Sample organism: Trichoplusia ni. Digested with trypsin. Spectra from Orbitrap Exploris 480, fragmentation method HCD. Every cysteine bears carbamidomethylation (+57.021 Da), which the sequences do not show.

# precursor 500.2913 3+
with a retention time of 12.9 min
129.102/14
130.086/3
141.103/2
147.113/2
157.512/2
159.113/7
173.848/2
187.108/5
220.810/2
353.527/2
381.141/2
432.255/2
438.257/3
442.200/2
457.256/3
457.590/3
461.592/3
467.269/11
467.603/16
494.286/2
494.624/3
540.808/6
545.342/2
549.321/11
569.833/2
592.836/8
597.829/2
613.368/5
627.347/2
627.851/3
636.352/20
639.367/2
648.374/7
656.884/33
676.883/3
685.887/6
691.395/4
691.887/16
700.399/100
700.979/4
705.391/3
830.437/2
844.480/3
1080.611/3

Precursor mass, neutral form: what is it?
1497.852 Da; that is (m/z − 1.00728) times 3.

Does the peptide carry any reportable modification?
Negative.

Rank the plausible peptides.
#1 VSSKPRHGRLYAK, 99%

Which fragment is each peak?
147.11 y(1)
844.48 y(7)
549.32 y(9)++
613.37 y(10)++
656.88 y(11)++
438.26 y(11)+++
700.40 y(12)++
467.27 y(12)+++
187.11 b(2)
676.88 b(12)++
129.10 y(1)-H2O
130.09 y(1)-NH3
1080.61 y(9)-NH3
540.81 y(9)-NH3++
648.37 y(11)-NH3++
691.40 y(12)-H2O++
691.89 y(12)-NH3++
159.11 a(2)
494.29 prec-H2O+++
467.60 y(12)+++ isotope
494.62 prec-H2O+++ isotope